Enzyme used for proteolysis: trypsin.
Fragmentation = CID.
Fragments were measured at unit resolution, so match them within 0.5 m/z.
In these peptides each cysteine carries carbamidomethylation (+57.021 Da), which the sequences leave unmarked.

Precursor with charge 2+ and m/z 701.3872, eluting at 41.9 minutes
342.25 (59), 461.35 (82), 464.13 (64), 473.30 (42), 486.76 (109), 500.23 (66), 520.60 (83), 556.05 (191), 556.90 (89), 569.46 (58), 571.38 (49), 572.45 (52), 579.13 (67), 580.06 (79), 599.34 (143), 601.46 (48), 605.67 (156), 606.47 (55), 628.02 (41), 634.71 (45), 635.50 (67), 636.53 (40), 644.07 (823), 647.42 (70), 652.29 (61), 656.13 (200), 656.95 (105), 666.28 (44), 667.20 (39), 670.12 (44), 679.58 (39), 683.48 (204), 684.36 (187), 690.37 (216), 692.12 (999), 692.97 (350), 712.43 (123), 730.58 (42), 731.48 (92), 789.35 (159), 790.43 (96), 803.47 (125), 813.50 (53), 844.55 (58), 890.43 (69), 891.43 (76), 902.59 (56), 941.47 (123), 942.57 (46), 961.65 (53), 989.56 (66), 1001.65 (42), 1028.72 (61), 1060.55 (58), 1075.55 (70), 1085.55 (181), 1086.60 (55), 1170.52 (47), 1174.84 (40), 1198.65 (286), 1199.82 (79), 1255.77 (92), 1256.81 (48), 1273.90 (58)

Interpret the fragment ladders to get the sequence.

Precursor record: m/z 701.3872 | charge 2+ | neutral mass 1400.760 Da.

Beginning at water plus a proton (19.018), read the y ions from the C-terminus:
y? 461.35: +442.33 = a gap (residues unknown)
y? 690.37: +229.02 = a gap that could be D + N, or K/Q + T
y? 803.47: +113.10 = L/I
y? 902.59: +99.12 = V
y? 1001.65: +99.06 = V
How far from the last y ion to MH+? 400.12 = a gap (residues unknown)

In the b series, reading runs from the N-terminus and begins at a proton (1.007):
b? 500.23: +499.22 = a gap (residues unknown)
b? 599.34: +99.11 = V
b? 712.43: +113.09 = L/I
b? 813.50: +101.07 = T
b? 941.47: +127.97 = K/Q
b? 1085.55: +144.08 = a gap that could be G + S
b? 1198.65: +113.10 = L/I
b? 1255.77: +57.12 = G
Delta mass, final b ion to full peptide (MH+ minus water): 127.99 = K/Q

So far the sequence reads <400.12>VVLT(K/Q)<144.08>LG(K/Q), with masses in place of the unread parts. Leu and Ile weigh the same, so both are written L.

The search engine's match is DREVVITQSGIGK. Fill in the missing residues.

- DRE: calculated 400.171, observed 400.12
- SG: calculated 144.053, observed 144.08
The whole peptide comes to 1400.762 Da, against 1400.760 measured.

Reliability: firm, 99%
Peak identities:
* 461.35 = y5
* 500.23 = b4
* 599.34 = b5
* 644.07 = y12 2+
* 690.37 = y7
* 692.12 = precursor-H2O 2+
* 712.43 = b6
* 803.47 = y8
* 813.50 = b7
* 902.59 = y9
* 941.47 = b8
* 942.57 = b8 13C
* 1001.65 = y10
* 1085.55 = b10
* 1086.60 = b10 13C
* 1198.65 = b11
* 1199.82 = b11 13C
* 1255.77 = b12
* 1256.81 = b12 13C